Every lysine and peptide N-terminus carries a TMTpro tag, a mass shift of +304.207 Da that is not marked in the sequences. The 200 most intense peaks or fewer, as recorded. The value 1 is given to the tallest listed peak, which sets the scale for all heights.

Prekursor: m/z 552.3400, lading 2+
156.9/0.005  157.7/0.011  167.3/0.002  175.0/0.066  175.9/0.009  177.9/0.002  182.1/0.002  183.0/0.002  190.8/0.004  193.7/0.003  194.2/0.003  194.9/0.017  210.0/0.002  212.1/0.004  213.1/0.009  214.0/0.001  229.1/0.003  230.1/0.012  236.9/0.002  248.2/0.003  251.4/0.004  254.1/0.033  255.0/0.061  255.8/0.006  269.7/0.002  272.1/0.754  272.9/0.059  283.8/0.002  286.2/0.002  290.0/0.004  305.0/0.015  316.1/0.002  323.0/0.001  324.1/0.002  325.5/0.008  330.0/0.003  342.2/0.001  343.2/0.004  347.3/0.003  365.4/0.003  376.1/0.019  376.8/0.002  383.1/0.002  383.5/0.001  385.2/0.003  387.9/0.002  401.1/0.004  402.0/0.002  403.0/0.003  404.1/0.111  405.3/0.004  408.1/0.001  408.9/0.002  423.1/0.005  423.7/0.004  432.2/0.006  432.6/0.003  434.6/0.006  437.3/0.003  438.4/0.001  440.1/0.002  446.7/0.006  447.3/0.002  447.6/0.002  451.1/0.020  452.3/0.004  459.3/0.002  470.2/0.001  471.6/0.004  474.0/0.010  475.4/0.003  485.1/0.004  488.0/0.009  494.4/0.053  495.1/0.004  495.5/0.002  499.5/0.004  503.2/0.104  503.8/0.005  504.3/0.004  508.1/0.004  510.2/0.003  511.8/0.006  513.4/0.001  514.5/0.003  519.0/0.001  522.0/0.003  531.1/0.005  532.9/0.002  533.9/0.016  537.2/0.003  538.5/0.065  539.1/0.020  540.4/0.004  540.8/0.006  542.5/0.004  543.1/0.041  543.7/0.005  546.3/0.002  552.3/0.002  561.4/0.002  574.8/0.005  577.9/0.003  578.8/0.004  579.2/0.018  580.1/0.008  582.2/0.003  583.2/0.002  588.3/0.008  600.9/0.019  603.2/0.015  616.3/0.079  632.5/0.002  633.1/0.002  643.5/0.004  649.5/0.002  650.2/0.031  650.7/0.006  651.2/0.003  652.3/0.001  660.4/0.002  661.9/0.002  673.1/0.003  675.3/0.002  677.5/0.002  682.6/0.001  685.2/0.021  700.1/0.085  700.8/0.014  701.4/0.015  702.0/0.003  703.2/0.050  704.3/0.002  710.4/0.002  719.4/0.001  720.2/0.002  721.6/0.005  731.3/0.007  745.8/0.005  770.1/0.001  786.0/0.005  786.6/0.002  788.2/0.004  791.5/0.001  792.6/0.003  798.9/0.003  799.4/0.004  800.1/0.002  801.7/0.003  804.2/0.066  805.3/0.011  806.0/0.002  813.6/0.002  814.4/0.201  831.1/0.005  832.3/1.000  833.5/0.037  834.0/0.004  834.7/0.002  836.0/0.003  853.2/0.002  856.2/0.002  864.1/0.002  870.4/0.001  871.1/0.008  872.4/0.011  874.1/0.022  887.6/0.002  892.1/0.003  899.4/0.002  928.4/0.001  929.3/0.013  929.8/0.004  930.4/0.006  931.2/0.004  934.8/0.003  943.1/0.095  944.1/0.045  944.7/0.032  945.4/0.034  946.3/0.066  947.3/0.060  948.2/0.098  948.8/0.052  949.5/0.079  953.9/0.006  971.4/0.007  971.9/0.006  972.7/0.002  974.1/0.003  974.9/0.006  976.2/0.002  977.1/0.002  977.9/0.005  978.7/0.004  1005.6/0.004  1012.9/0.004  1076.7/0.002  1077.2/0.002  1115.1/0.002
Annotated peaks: 175.0 = y1, 272.1 = y2, 700.1 = y6, 404.1 = b1, 503.2 = b2, 616.3 = b3, 703.2 = b4, 832.3 = b5, 254.1 = y2-H2O, 255.0 = y2-NH3, 685.2 = b4-H2O, 814.4 = b5-H2O, 704.3 = b4 M+1, 833.5 = b5 M+1
Sequence: VVLSEPR (0.99)
Mass error: -1.5 ppm; Backbone bonds with an ion: 6 of 6; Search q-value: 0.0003; Precursor neutral mass: 1102.665 Da; Stretches of unproven order: none

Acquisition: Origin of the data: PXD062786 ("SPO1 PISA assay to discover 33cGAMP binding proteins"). Source species: Bacillus phage SPO1. Sample conditions: material: phage-infected cell lysate; extract: soluble protein after heat treatment (PISA); multiplexed conditions: buffer control, 3′3′-cGAMP 200 µM, 3′3′-cGG 200 µM; heat gradient 48–58 °C. Proteolytic enzyme: trypsin. The mass spectrometer used was Orbitrap Eclipse, with CID as the fragmentation method. Fragment masses are of low resolution, good to about 0.5 m/z.